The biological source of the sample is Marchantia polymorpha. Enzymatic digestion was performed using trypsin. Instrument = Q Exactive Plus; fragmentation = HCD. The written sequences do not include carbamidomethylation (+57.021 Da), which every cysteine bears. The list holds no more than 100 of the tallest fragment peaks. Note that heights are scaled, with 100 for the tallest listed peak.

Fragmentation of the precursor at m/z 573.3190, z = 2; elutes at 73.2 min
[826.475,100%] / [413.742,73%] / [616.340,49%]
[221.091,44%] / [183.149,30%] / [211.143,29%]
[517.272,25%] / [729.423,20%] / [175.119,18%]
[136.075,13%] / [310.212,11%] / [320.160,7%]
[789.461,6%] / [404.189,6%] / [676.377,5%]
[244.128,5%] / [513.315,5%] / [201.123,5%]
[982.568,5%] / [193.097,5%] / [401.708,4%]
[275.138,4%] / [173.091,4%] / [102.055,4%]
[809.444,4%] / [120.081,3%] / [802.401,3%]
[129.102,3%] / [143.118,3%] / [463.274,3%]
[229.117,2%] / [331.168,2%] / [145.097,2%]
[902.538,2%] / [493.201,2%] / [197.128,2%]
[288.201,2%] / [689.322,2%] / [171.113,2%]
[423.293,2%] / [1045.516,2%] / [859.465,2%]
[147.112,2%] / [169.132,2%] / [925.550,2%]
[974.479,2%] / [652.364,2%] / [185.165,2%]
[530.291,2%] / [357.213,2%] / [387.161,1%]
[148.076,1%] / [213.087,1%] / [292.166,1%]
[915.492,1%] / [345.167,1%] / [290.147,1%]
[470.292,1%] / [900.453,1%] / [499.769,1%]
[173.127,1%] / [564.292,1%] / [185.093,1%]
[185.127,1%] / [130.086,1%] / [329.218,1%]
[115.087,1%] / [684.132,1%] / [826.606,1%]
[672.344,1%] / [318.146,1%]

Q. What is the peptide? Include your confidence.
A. YGVPLVINDR (99%)

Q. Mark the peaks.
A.
y1	175.119
y2	290.147
y3	404.189
y4	517.272
y5	616.340
y6	729.423
y7	826.475
y7(2+)	413.742
y8	925.550
y8(2+)	463.274
y9	982.568
b2	221.091
b3	320.160
b5	530.291
y3-NH3	387.161
y7-NH3	809.444
a2	193.097
a3	292.166
internal VP-CO	169.132
internal PL-CO	183.149
internal VP	197.128
internal PL	211.143
internal VPL	310.212
internal PLVI	423.293
internal PLVIND	652.364
Y immonium	136.075

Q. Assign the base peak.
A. What appears at m/z 826.475 is y7, namely the last 7 residues (PLVINDR), charge 1+.